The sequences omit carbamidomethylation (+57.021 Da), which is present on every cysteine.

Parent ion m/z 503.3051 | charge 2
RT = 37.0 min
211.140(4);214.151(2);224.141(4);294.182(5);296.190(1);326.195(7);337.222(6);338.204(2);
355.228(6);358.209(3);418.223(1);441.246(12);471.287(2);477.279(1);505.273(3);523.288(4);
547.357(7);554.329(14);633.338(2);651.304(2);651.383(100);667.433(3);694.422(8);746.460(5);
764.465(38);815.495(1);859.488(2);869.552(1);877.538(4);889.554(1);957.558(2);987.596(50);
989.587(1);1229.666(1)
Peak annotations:
294.18 → y(2) +FK
441.25 → y(3) +F
554.33 → y(4) +I
651.38 → y(5) +P
326.20 → y(5)^2+
764.47 → y(6) +I
877.54 → y(7) +I
355.23 → b(3) +QII
224.14 → b(2)-18
337.22 → b(3)-18
338.20 → b(3)-17
547.36 → b(5)-18
694.42 → b(6)-18
214.15 → a(2)
358.21 → internal PIF
505.27 → internal PIFF
Putative IDs:
1. QIIPIFFK (very strong)
Monoisotopic mass: 1004.6059 Da
Intensity explained: 72%
Protein match: N-acetyltransferase domain-containing protein (PDIGIT_LOCUS4919, A0A9W4UBH5)

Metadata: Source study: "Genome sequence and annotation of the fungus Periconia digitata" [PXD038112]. The sample was taken from Periconia digitata. Experimental condition: strain: Y3 (CNCM I-4278); material: mycelium. Protease for the digest: trypsin. Source instrument: timsTOF Pro.